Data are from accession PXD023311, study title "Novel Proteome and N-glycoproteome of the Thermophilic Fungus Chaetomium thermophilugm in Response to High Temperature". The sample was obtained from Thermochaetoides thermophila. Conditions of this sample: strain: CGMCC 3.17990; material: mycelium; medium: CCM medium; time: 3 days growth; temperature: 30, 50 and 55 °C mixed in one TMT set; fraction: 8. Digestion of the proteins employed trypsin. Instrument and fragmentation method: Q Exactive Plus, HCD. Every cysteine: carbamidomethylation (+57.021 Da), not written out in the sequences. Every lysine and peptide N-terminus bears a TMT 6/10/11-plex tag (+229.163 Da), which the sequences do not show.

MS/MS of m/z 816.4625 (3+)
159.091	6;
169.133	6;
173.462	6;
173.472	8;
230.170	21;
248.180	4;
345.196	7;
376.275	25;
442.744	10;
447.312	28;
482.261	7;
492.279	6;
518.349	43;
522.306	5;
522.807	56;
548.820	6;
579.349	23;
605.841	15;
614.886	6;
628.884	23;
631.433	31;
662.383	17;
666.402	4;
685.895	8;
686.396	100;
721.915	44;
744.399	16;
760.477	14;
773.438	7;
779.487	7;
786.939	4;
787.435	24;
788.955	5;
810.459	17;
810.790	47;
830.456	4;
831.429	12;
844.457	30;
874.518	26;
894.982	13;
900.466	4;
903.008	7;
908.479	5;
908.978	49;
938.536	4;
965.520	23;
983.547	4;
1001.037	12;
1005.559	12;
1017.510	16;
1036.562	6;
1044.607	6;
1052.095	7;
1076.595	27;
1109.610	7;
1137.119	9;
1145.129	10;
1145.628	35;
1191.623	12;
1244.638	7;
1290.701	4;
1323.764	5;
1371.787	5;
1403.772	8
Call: DNLKDLVDAMNELAAK, probability 0.99
Modified residues: only the fixed ones; Formula: C98[13C]12H186N23[15N]3O33S; Calculated mass: 2446.3710 Da; Bond coverage: 13 of 15; Protein match: FAD-dependent oxidoreductase 2 FAD-binding domain-containing protein (CTHT_0020680, G0S3E1); Protein's organism: Chaetomium thermophilum; Stretches of unproven order: N2-L3, K4-D5
Identified fragments: tag ion (230.17); b1 (345.20); y1 (376.28); y2 (447.31); y3 (518.35); b5^2 (522.81); b6^2 (579.35); b7^2 (628.88); y4 (631.43); b8^2 (686.40); b9^2 (721.92); y5 (760.48); b10^2 (787.44); precursor-H2O^3 (810.46); precursor-NH3^3 (810.79); b11^2 (844.46); y6 (874.52); b12-NH3^2 (900.47); b12^2 (908.98); y13^2 (938.54); b13^2 (965.52); b14^2 (1001.04); y7 (1005.56); b15^2 (1036.56); b5 (1044.61); y15^2 (1052.10); y8 (1076.60); y9 (1191.62); y10 (1290.70); b8 (1371.79); y11 (1403.77)